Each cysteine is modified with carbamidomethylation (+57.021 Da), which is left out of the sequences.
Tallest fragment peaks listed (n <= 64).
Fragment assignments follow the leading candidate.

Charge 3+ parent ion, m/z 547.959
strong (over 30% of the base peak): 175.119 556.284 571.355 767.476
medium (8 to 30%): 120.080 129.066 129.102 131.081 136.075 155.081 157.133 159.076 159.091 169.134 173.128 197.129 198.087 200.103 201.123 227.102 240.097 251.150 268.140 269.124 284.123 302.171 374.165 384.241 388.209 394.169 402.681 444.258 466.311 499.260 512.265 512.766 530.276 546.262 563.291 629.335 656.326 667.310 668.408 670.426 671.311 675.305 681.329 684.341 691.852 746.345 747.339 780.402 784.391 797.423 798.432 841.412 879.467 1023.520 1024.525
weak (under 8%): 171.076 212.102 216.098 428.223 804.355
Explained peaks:
302.171 y3
571.355 y5
670.426 y6
767.476 y7
384.241 y7²⁺
251.150 b2
388.209 b3
747.339 b6
804.355 b7
402.681 b7²⁺
394.169 b7-NH3²⁺
466.311 int PVLR
Potential peptides:
1. LHHACQGAPVLRPSV (very high, 99%)
Formula: C71H116N24O19S
Calculated monoisotopic mass: 1640.8569 Da
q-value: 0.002
Protein match: Fibroblast growth factor-binding protein 2 (FGFBP2, Q9BYJ0)
Location: 102-116
Precursor neutral mass: 1640.855 Da
Stretches of unproven order: L1-H2, A4-Q6, L11-R12, P13-V15

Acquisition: This sample is of Homo sapiens origin. Human articular cartilage from osteoarthritis patients with or without type 2 diabetes was profiled to find protein (and lipid) differences linked to the metabolic osteoarthritis/diabetes phenotype. The proteomic part uses label-free shotgun LC-MS/MS of cartilage digests. Conditions of this sample: material: cartilage tissue; clinical group: osteoarthritis; extract: tryptic peptide digest. enzyme=trypsin. Instrument: Q Exactive (fragmentation by HCD).